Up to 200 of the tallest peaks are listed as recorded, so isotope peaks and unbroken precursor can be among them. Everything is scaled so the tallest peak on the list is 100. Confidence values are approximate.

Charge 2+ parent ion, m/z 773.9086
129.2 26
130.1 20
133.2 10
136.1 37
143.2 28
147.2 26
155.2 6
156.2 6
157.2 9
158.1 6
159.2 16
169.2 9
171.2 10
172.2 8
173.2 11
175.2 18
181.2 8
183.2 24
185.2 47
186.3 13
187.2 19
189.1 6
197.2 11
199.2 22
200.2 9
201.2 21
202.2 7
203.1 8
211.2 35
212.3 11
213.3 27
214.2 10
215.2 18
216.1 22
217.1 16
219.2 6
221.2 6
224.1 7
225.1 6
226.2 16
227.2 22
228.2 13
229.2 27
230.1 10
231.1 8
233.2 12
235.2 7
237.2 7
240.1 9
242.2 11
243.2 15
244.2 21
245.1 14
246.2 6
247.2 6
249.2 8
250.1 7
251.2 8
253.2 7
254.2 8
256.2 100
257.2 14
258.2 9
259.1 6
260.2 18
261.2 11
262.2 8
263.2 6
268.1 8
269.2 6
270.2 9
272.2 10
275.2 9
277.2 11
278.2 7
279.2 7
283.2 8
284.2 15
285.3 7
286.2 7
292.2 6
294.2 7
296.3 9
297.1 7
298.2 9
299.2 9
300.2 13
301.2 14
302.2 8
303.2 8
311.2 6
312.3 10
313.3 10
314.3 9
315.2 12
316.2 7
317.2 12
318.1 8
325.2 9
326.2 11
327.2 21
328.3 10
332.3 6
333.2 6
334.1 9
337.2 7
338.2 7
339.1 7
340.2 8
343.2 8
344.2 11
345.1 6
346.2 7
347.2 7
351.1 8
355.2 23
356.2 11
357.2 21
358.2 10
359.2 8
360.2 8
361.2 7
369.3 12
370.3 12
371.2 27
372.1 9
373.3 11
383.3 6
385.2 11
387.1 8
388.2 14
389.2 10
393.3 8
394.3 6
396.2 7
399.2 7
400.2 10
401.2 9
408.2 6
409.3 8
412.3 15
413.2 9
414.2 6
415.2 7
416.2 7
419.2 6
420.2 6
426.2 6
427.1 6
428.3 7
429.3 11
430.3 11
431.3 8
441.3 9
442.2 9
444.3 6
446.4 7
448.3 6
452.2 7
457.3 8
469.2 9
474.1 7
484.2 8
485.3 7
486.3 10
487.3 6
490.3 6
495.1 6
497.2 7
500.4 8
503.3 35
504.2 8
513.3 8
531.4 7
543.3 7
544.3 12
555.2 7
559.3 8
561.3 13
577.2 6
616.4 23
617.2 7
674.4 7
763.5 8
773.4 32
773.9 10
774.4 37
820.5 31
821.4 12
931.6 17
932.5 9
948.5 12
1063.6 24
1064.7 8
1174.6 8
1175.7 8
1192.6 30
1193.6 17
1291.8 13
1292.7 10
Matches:
1. AALVEDQGFLDQLK	almost certain
Elemental formula: C69H111N17O23 | Theoretical neutral mass: 1545.8039 Da | Error: -0.8 ppm | From protein: AP complex subunit beta (LOC726187, A0A7M7KXV0) | Protein positions: 162-175 | Peptide ends: one end was not made by the enzyme
Peak annotations: 147.2 [y1] | 260.2 [y2] | 388.2 [y3] | 503.3 [y4] | 616.4 [y5] | 763.5 [y6] | 820.5 [y7] | 948.5 [y8] | 1063.6 [y9] | 1192.6 [y10] | 1291.8 [y11] | 143.2 [b2] | 256.2 [b3] | 355.2 [b4] | 484.2 [b5] | 129.2 [y1-H2O] | 242.2 [y2-H2O] | 243.2 [y2-NH3] | 370.3 [y3-H2O] | 486.3 [y4-NH3] | 1174.6 [y10-H2O] | 337.2 [b4-H2O] | 327.2 [a4] | 931.6 [b9 or y8-NH3] | 504.2 [y4 13C] | 821.4 [y7 13C] | 1064.7 [y9 13C] | 1193.6 [y10 13C] | 1292.7 [y11 13C]

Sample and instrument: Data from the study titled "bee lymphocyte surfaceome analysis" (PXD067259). Organism(s): Apis mellifera. The sample: material: hemocytes; extract: cell-surface tryptic shaving peptides. Cleaved with trypsin. Data were collected with HCD fragmentation on Orbitrap Exploris 240. Expect fragment mass errors of up to 0.5 m/z.